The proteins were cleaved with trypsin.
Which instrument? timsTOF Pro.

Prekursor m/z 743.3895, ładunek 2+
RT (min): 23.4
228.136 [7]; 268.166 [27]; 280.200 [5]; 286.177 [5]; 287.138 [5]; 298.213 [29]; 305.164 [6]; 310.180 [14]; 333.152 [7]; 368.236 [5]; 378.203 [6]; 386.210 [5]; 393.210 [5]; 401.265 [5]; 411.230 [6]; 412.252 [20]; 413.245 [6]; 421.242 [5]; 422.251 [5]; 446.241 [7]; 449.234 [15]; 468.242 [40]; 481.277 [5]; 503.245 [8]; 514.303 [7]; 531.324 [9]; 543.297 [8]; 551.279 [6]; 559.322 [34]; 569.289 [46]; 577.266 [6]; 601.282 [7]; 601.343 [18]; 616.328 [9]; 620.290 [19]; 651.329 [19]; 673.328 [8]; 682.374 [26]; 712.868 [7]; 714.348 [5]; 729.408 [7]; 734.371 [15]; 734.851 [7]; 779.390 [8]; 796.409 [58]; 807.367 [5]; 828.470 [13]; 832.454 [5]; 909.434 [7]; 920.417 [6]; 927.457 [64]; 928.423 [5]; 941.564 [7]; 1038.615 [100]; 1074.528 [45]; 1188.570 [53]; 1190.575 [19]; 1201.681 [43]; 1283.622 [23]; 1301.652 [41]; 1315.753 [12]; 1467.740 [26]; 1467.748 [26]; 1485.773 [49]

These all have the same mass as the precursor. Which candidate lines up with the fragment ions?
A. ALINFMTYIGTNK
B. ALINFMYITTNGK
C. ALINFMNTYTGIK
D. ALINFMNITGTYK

D

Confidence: 99%
Peak labels: b3-H2O+ at 280.200 | b3+ at 298.213 | y2+ at 310.180 | y3-H2O+ at 393.210 | y3+ at 411.230 | b4+ at 412.252 | y4+ at 468.242 | a5+ at 531.324 | y5-H2O+ at 551.279 | b5+ at 559.322 | y5+ at 569.289 | y11++ at 651.329 | b6-NH3+ at 673.328 | y6+ at 682.374 | y7-NH3+ at 779.390 | y7+ at 796.409 | y8-H2O+ at 909.434 | y8+ at 927.457 | y9+ at 1074.528 | y10+ at 1188.570 | y11-H2O+ at 1283.622 | y11+ at 1301.652 | precursor+ at 1485.773
Probable co-eluting peptide: ATIYPIVLLDSPGK (2+), giving b3+ at 286.177 | y5+ at 503.245 | y6+ at 616.328 | y7+ at 729.408 | y9+ at 941.564 | y10+ at 1038.615 | y11+ at 1201.681